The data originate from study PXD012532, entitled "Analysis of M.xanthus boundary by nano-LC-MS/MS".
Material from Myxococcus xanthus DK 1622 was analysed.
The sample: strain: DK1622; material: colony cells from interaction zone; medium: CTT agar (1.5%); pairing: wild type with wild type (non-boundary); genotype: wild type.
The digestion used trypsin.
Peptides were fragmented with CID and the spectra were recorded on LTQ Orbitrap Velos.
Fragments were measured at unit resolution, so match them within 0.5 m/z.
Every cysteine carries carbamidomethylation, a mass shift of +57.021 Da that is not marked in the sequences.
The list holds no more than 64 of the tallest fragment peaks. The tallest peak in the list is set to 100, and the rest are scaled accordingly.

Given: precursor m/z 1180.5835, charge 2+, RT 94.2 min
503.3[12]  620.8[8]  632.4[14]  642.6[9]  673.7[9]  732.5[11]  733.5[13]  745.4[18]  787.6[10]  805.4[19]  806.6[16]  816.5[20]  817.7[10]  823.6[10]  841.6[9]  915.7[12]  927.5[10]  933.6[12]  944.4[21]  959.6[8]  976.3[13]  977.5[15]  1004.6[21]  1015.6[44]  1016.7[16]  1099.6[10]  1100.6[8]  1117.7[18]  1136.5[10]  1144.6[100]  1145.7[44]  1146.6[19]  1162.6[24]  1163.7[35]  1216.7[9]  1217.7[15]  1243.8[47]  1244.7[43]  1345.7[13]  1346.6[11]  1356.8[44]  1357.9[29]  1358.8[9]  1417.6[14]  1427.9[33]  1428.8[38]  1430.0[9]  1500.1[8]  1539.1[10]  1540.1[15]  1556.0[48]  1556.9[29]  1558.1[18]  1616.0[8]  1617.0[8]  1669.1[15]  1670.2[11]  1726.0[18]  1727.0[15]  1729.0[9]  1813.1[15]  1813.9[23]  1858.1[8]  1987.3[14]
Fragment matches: 503.3 -> y4, 632.4 -> y5 +E, 745.4 -> y6 +L, 816.5 -> y7 +A, 944.4 -> y8 +Q, 1015.6 -> y9 +A, 1144.6 -> y10 +E, 1243.8 -> y11 +V, 1356.8 -> y12 +L, 1427.9 -> y13 +A, 1556.0 -> y14 +Q, 1669.1 -> y15 +L, 1726.0 -> y16 +G, 1813.1 -> y17 +S, 805.4 -> b8, 1004.6 -> b10 +QA, 1117.7 -> b11 +L, 1216.7 -> b12 +V, 1345.7 -> b13 +E, 1616.0 -> b16 +AQA, 1729.0 -> b17 +L, 1858.1 -> b18 +E, 927.5 -> y8-NH3, 787.6 -> b8-H2O, 1099.6 -> b11-H2O, 933.6 -> b9 or y18-H2O 2+, 817.7 -> y7 M+1, 1016.7 -> y9 M+1, 1145.7 -> y10 M+1, 1244.7 -> y11 M+1, 1346.6 -> b13 M+1, 1357.9 -> y12 M+1, 1556.9 -> y14 M+1, 1617.0 -> b16 M+1, 1670.2 -> y15 M+1, 1727.0 -> y16 M+1
Matches: {"YPDTASGLQALVEAQALEQMPK": 0.90}
Mods: none; Formula: C103H166N26O35S; Share of listed intensity explained: 67%; Bond coverage: 14 of 21; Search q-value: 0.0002